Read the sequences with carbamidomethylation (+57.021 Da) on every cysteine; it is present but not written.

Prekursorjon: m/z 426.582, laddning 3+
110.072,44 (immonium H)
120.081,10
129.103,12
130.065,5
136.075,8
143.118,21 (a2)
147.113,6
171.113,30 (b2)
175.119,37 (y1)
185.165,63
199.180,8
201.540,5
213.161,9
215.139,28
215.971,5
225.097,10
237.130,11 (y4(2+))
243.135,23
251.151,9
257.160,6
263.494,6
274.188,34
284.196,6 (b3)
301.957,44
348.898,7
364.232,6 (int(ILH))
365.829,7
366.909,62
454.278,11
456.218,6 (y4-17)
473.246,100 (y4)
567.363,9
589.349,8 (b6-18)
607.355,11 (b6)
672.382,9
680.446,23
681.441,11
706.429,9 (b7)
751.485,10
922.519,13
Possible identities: {"GILHVSVVPSNR": "secure"}
Mods: none

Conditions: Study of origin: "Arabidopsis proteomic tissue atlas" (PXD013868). Organism(s): Arabidopsis thaliana. Proteolytic enzyme: trypsin. The measurements used Q Exactive HF as the mass spectrometer and HCD for fragmentation.